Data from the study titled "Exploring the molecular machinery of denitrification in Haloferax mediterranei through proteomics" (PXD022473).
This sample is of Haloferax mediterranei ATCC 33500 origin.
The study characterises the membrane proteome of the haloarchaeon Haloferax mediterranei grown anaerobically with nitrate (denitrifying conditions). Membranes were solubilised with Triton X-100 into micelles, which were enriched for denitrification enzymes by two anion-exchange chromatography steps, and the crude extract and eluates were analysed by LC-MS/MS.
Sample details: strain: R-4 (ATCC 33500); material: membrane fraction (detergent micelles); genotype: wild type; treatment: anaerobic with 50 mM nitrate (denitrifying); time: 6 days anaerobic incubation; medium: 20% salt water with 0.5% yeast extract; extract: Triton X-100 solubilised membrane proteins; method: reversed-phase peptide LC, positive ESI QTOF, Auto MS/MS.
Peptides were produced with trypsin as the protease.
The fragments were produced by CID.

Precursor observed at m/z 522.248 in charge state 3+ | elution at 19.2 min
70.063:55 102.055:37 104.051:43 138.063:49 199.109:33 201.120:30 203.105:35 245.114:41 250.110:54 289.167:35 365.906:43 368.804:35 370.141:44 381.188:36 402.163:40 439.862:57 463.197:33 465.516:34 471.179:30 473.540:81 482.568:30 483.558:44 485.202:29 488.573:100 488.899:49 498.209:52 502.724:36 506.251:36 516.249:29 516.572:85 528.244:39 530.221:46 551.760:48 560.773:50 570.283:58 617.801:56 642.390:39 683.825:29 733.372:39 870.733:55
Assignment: TPNNTPDETSHRPV [0.60]
Peak assignments: {"imm. P": 70.063, "imm. E": 102.055, "b2": 199.109, "y5-H2O 2+": 289.167, "prec-H2O 3+": 516.249, "prec-NH3 3+": 516.572, "b5": 528.244, "y10-H2O 2+": 560.773, "y11-H2O 2+": 617.801, "y12 2+": 683.825}